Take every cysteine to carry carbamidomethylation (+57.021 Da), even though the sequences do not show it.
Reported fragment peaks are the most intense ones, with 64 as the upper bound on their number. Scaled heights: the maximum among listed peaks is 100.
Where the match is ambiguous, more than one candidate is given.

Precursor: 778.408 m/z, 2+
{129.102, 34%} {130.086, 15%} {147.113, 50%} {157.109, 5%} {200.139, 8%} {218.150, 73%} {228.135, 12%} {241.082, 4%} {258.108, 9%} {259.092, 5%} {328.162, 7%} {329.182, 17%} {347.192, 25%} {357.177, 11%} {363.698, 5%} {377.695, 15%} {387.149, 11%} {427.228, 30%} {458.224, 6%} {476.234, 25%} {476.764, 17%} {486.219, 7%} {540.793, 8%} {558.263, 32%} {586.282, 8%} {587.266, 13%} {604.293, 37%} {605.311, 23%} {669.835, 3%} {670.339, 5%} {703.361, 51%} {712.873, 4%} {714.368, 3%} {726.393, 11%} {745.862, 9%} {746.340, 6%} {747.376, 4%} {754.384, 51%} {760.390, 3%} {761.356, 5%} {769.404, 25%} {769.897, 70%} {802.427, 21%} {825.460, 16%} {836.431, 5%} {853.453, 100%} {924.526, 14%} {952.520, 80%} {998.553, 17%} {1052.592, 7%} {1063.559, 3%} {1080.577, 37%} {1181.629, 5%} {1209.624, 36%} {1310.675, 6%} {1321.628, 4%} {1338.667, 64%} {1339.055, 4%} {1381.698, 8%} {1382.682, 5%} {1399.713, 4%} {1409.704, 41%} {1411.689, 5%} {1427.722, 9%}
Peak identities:
147.113,y1
218.150,y2
347.192,y3
476.234,y4
604.293,y5
703.361,y6
802.427,y7
998.553,y9
1399.713,y13
558.263,b5
754.384,b7
377.695,b7^2+
853.453,b8
427.228,b8^2+
952.520,b9
476.764,b9^2+
1080.577,b10
540.793,b10^2+
1209.624,b11
605.311,b11^2+
1338.667,b12
669.835,b12^2+
1409.704,b13
129.102,y1-H2O
130.086,y1-NH3
200.139,y2-H2O
329.182,y3-H2O
458.224,y4-H2O
586.282,y5-H2O
587.266,y5-NH3
1381.698,y13-H2O
1382.682,y13-NH3
836.431,b8-NH3
1063.559,b10-NH3
1321.628,b12-NH3
726.393,a7
825.460,a8
924.526,a9
1181.629,a11
1310.675,a12
769.404,precursor-H2O^2+
769.897,precursor-NH3^2+
228.135,internal VQ
241.082,internal EE-H2O
258.108,internal QE
259.092,internal EE
357.177,internal VQE
387.149,internal QEE
486.219,internal VQEE
670.339,b12^2+ 13C
Likeliest peptide: REASNPVVVQEEAK
Probability: 99%
Close rivals: n/a
Modified residues: none
Calculated monoisotopic mass: 1554.8002 Da
Matched intensity: 94%
Protein match: Protein disulfide-isomerase (pdia3, A0A8D3DY99)
Residues: 474-487
Residues whose order the peaks leave open: E2-N5, P6-V7

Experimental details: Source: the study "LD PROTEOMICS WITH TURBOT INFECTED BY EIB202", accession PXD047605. Species sampled: Scophthalmus maximus. Conditions of this sample: material: liver lipid droplets; time: 48 hours post-injection; treatment: PBS injection (control). Cleavage enzyme: trypsin. MS instrument: Q Exactive HF | fragmentation: HCD.